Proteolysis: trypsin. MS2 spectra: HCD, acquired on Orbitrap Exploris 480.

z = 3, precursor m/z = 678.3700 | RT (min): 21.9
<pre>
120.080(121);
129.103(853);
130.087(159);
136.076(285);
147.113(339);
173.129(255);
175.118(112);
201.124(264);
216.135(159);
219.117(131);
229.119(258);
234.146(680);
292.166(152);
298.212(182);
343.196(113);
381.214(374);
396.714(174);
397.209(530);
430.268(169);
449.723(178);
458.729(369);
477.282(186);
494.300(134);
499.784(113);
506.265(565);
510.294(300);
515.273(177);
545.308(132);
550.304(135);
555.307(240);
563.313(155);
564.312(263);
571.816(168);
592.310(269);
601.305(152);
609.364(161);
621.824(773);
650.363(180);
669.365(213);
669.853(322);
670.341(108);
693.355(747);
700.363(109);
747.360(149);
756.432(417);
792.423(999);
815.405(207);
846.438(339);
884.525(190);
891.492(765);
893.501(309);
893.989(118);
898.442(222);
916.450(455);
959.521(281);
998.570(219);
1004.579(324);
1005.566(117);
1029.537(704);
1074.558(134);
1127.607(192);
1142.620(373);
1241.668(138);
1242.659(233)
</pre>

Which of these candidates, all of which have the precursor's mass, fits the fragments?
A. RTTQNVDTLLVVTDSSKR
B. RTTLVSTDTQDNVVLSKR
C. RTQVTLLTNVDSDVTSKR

A (RTTQNVDTLLVVTDSSKR).

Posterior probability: 99%
Peak identities: int VT-CO (173.129) | y1 (175.118) | int VT (201.124) | int SK (216.135) | y7^2 (396.714) | b8-H2O^2 (449.723) | b8^2 (458.729) | y4 (477.282) | b9-H2O^2 (506.265) | b9^2 (515.273) | b10^2 (571.816) | y5 (592.310) | b5 (601.305) | y6 (693.355) | y7 (792.423) | b7 (815.405) | y8 (891.492) | b8-H2O (898.442) | b8 (916.450) | y9 (1004.579) | b9 (1029.537) | b10 (1142.620)